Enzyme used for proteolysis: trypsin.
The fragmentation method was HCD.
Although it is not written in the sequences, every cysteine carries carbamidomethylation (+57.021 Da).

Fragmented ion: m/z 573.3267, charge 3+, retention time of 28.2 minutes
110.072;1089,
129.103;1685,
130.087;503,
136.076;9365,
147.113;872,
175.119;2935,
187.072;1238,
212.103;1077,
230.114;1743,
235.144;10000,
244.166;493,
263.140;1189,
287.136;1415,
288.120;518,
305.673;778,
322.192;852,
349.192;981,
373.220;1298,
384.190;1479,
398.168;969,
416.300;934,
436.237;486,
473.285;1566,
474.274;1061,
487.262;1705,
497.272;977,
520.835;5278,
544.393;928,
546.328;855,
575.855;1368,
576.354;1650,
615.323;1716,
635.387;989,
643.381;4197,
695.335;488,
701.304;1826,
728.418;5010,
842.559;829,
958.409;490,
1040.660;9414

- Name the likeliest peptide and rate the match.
  YVGETQPTGQIKIKR (prob. 99%)

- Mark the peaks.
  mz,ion
175.12,y1
416.30,y3
544.39,y4
842.56,y7
1040.66,y9
520.84,y9^2
635.39,y11^2
728.42,y13^2
263.14,b2
575.86,y10-H2O^2
576.35,y10-NH3^2
235.14,a2
187.07,internal GE
212.10,internal TQ-H2O
230.11,internal TQ
287.14,internal TGQ
288.12,internal GET
384.19,internal QPTG
497.27,internal PTGQI
136.08,imm. Y

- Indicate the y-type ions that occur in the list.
  y1, y3, y4, y7, y9, y11 and y13.

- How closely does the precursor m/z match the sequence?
  The deviation from the calculated m/z of 573.3247 is +3.5 ppm.

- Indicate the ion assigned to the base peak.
  m/z 235.144 is labelled a2, which refers to the first 2 residues (YV), charge 1+, minus CO.

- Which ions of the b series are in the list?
  b2.